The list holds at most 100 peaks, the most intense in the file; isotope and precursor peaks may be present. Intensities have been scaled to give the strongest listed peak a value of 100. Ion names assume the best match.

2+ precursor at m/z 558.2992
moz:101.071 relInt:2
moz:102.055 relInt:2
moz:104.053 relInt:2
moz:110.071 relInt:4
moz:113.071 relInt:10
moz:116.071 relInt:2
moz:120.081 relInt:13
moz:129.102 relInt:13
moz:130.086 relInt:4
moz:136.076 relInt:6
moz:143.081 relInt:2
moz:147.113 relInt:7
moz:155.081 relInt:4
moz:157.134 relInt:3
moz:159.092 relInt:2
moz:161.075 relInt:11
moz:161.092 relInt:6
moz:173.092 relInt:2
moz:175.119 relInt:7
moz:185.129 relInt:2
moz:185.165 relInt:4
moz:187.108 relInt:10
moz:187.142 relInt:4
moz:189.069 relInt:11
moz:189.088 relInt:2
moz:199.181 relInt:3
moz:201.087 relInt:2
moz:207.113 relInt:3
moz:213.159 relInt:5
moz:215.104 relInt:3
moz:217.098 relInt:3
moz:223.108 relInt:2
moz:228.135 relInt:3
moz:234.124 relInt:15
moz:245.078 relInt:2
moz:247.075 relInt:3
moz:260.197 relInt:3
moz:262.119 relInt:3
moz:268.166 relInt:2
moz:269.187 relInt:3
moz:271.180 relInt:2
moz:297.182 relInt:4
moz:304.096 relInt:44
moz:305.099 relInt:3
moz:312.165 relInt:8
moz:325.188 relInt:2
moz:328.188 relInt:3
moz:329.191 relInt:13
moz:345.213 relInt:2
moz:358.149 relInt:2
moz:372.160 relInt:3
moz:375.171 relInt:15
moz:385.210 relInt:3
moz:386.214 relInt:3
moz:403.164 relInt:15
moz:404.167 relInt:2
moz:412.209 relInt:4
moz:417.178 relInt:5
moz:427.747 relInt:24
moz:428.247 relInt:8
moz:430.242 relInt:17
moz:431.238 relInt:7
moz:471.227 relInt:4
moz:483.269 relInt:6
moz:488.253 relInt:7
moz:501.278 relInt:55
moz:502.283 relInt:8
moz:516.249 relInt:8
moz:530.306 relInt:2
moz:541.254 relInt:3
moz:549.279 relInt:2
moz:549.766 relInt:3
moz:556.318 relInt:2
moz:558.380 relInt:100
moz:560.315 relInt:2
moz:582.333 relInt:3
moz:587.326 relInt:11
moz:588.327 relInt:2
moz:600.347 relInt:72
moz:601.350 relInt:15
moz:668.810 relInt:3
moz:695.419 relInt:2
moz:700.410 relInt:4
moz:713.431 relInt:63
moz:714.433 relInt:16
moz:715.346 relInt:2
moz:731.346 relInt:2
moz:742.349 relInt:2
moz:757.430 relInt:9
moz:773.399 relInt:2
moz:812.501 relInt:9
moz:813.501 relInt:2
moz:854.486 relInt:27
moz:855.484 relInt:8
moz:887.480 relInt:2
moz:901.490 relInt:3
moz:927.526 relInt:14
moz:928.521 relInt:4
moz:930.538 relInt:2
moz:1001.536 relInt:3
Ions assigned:
175.119 y1+ +R
329.191 y3+ +PG
430.242 y4+ +T
501.278 y5+ +A
600.347 y6+ +V
713.431 y7+ +L
812.501 y8+ +V
927.526 y9+ +D
189.069 b2+ +GM
304.096 b3+ +D
403.164 b4+ +V
516.249 b5+ +L
312.165 y3-NH3+
483.269 y5-H2O+
582.333 y6-H2O+
695.419 y7-H2O+
161.075 a2+
375.171 a4+
488.253 a5+
155.081 int(PG)
173.092 int(AT)
185.165 int(VL-CO)
187.108 int(DV-CO)
213.159 int(VL)
215.104 int(DV)
247.075 int(MD)
328.188 int(DVL)
104.053 immonium M
305.099 b3+ isotope
404.167 b4+ isotope
502.283 y5+ isotope
601.350 y6+ isotope
714.433 y7+ isotope
813.501 y8+ isotope
Assignment: GMDVLVATPGR 99%
PTMs: none; Molecular formula: C47H82N14O15S; Backbone bonds with an ion: 8 of 10; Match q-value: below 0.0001; Protein: DEAD-box ATP-dependent RNA helicase RhpA (Celly_0063, F0RFF6); Residues: 123-133; Species: Cellulophaga lytica; Measured neutral mass: 1114.584 Da; Order not shown by the fragments: G1-M2, P9-G10

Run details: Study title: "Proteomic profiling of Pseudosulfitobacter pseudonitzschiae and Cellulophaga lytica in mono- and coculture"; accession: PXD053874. Species in the dataset: Cellulophaga lytica and Pseudosulfitobacter pseudonitzschiae. Sample conditions: material: cells from agar colonies; medium: RMAR agar (1.2% agar). Protease used: trypsin. Fragmentation: HCD; instrument: Orbitrap Exploris 480.